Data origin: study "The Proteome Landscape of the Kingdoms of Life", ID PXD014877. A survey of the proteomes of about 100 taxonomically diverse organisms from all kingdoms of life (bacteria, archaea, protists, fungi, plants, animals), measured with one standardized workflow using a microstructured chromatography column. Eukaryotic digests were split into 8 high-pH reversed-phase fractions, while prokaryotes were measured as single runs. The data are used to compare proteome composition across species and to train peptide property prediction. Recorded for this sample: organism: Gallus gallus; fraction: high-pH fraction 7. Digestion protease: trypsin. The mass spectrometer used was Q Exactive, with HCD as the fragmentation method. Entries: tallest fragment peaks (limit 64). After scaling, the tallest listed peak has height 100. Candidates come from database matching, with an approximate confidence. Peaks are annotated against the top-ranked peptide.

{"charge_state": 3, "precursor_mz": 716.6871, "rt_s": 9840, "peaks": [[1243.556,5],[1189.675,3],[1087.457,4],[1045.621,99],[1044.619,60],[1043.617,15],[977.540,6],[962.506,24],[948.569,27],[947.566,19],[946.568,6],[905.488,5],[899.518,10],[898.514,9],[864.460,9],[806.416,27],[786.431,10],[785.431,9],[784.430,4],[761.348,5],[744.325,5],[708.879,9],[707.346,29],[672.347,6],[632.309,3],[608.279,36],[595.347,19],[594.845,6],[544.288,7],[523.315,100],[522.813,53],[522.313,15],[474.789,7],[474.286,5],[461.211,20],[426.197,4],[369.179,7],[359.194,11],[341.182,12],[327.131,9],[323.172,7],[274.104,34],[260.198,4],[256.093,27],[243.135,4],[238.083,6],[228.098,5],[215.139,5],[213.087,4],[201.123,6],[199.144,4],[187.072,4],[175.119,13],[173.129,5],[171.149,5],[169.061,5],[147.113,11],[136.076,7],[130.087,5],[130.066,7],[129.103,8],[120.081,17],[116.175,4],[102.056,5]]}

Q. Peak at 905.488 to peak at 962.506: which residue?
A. The step is 57.018; glycine (G) has residue mass 57.021 and matches it.

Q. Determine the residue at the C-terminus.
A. Arginine, symbol R.

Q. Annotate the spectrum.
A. 608.279 = y5+; 707.346 = y6+; 806.416 = y7+; 962.506 = y9+; 461.211 = y4+; 120.081 = imm(F); 175.119 = y1+; 341.182 = b4-CH4SO+; 327.131 = internal PDN; 761.348 = b7+; 1243.556 = b12+; 102.056 = imm(E); 228.098 = b3-CH4SO+; 744.325 = b7-NH3+; 905.488 = y8+; 426.197 = internal PDNV; 1087.457 = b10+; 632.309 = b6+

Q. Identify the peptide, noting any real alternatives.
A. GM[Oxidation]SLNLEPDNVGVVVFGNDR
P(correct): 99%